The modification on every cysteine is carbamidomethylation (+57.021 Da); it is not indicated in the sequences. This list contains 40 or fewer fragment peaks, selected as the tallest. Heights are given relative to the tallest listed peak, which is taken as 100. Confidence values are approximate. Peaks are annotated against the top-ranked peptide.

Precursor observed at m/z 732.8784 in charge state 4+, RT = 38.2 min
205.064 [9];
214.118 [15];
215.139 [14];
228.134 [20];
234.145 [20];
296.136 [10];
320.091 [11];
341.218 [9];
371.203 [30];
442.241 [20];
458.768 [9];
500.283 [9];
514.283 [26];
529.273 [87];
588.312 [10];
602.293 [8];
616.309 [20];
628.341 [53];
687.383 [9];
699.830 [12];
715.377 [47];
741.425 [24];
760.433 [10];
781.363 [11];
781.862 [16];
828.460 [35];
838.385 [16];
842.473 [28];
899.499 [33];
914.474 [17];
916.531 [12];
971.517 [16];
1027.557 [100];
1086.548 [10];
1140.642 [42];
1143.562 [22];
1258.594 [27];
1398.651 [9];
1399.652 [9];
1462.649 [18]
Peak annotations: 234.145 is y2 +SK, 371.203 is y3 +H, 442.241 is y4 +A, 529.273 is y5 +S, 628.341 is y6 +V, 741.425 is y7 +L, 842.473 is y8 +T, 971.517 is y9 +E, 1086.548 is y10 +D, 1143.562 is y11 +G, 1258.594 is y12 +N(deam), 1462.649 is y14 +GM(ox), 781.363 is y15(2+) +V, 838.385 is y16(2+) +N, 215.139 is b2 +IT, 616.309 is b5 +TYH, 715.377 is b6 +V, 828.460 is b7 +I, 899.499 is b8 +A, 1027.557 is b9 +Q, 514.283 is b9(2+), 1140.642 is b10 +I, 1398.651 is y14-CH4SO, 588.312 is a5, 687.383 is a6, 205.064 is int(GM(ox)), 214.118 is int(NV), 228.134 is int(IN), 296.136 is int(SAH), 320.091 is int(GM(ox)N(deam)), 341.218 is int(IIN), 781.862 is y15(2+) M+1, 1399.652 is y14-CH4SO M+1
Putative peptide: ITTYHVIAQIINVGM(ox)N(deam)GDETLVSAHSK
Confidence: secure, 99%
Lower-ranked matches: none close
Modifications: oxidation on M15 and deamidation on N16
Chemical formula: C127H206N34O43S
Calculated mass: 2927.4699 Da
Precursor error: +5.0 ppm
Backbone bonds with an ion: 21 of 26
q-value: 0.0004
Order not shown by the fragments: I1-T2, T3-H5, G14-M15, S26-K27

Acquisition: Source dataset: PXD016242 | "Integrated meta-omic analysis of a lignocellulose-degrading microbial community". Conditions of this sample: organism: SEM1b microbial consortium (Ruminiclostridium thermocellum, Coprothermobacter proteolyticus, Methanothermobacter thermautotrophicus and others); material: cells from culture; medium: spruce cellulose medium; time: 13 h. Digestion: trypsin. Spectra from Q Exactive, fragmentation method HCD.